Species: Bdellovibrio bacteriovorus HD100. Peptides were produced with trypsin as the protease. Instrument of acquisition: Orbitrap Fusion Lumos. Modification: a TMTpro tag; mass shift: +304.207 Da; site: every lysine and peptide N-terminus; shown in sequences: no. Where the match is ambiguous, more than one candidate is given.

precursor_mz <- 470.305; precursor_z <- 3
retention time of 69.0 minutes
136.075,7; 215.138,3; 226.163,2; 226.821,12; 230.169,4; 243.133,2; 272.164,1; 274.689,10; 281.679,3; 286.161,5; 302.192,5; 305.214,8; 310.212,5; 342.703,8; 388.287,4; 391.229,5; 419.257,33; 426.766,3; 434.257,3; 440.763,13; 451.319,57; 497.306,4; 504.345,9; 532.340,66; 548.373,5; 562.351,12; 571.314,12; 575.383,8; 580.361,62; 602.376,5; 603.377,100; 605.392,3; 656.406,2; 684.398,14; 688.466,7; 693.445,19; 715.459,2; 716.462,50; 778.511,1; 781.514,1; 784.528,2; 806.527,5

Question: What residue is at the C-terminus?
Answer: Lysine, K.

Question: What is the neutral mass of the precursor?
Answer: The m/z less the proton mass (1.00728), all multiplied by 3, is 1407.893 Da.

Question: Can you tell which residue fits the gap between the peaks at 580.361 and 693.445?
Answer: Observed 113.084, residue mass 113.084, matched to leucine or isoleucine (L/I).

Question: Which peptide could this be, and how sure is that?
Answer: NLALIEK - 98%

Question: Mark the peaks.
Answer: 215.138 (int(IE-CO)), 226.163 (y1++), 243.133 (int(IE)), 281.679 (y2-H2O++), 305.214 (whole tag), 419.257 (b1), 451.319 (y1), 504.345 (a2), 532.340 (b2), 562.351 (y2-H2O), 575.383 (a3), 580.361 (y2), 603.377 (b3), 688.466 (a4), 693.445 (y3), 716.462 (b4), 806.527 (y4)

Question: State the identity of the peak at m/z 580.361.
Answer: The ion observed at m/z 580.361 is y2. It represents the last 2 residues (EK), charge 1+.

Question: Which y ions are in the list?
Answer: y1, y2, y3 and y4.

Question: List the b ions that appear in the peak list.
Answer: b1, b2, b3 and b4.

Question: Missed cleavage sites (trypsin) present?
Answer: None were missed.